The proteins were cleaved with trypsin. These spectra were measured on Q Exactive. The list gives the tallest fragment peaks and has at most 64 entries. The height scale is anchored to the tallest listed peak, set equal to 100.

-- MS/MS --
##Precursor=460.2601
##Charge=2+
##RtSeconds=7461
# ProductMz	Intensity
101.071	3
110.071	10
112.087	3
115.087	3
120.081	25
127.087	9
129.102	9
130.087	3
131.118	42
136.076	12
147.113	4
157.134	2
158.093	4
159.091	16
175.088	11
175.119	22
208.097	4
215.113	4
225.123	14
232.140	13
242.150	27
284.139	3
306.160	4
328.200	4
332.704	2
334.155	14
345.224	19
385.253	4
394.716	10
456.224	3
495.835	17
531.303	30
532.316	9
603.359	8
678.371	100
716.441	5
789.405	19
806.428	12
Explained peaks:
y1	175.12
y2	232.14
y3	345.22
y4	531.30
y5	678.37
y6	806.43
b2	242.15
y1-NH3	158.09
y2-NH3	215.11
y3-NH3	328.20
y6-NH3	789.41
b2-NH3	225.12
int. FW-CO	306.16
int. FW	334.16
immonium Q	101.07
immonium R-NH3	112.09
immonium F	120.08
immonium W	159.09
Sequence: LQFWLGR
Assignment confidence: 50%
Not ruled out: LQFWIGR (prob. 50%)
Precursor neutral mass: 918.506 Da